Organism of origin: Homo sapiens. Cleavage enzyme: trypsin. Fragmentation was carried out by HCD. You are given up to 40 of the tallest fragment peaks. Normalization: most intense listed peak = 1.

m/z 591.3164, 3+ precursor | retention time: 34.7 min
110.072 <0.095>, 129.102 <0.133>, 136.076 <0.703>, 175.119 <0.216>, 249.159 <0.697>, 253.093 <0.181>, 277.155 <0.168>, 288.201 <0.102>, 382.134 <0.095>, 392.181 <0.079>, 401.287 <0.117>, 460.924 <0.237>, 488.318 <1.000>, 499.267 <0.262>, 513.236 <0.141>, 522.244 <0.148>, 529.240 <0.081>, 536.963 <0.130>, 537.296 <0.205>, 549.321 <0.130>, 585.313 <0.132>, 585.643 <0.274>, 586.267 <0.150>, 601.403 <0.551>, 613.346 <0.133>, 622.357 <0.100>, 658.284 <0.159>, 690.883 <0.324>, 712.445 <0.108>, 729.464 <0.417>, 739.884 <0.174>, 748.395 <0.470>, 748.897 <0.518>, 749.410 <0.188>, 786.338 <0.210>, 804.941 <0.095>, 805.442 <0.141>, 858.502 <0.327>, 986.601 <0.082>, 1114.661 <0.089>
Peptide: YLDHEQKEQISLLR
Estimated confidence: 99%
Elemental formula: C78H126N22O25 | Calculated monoisotopic mass: 1770.9264 Da | Precursor mass error: +0.5 ppm | Order not shown by the fragments: none
Matched peaks: 110.072 immonium H, 136.076 immonium Y, 175.119 y(1), 249.159 a(2), 253.093 internal-DH, 277.155 b(2), 288.201 y(2), 382.134 internal-DHE, 392.181 b(3), 401.287 y(3), 460.924 y(11)+++, 488.318 y(4), 499.267 y(12)+++, 513.236 b(8)-H2O++, 522.244 b(8)++, 529.240 b(4), 536.963 y(13)+++, 537.296 y(13)+++ isotope, 549.321 y(9)-NH3++, 585.313 parent-H2O+++, 585.643 parent-NH3+++, 586.267 b(9)++, 601.403 y(5), 613.346 y(10)-H2O++, 622.357 y(10)++, 658.284 b(5), 690.883 y(11)++, 729.464 y(6), 739.884 y(12)-NH3++, 748.395 y(12)++, 748.897 y(12)++ isotope, 786.338 b(6), 804.941 y(13)++, 805.442 y(13)++ isotope, 858.502 y(7), 986.601 y(8), 1114.661 y(9)